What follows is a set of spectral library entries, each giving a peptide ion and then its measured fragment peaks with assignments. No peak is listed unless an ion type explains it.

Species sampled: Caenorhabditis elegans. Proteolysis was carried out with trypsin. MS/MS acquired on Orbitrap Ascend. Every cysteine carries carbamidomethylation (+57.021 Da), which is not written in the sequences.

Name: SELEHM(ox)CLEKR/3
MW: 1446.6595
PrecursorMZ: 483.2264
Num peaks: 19
175.119 28 y1
189.087 53 a2
217.082 50 b2
303.214 18 y2
411.202 8 y9 3+
432.257 8 y3
461.895 7 p-CH4SO 3+
463.236 33 y7-CH4SO 2+
495.236 38 y7 2+
527.760 14 y8-CH4SO 2+
550.751 19 y8-H2O 2+
559.755 21 y8 2+
584.302 37 y9-CH4SO 2+
616.299 100 y9 2+
671.815 8 y10-H2O 2+
680.818 7 y10 2+
705.371 13 y5
788.409 11 y6-CH4SO
852.406 11 y6
ID confidence: 0.99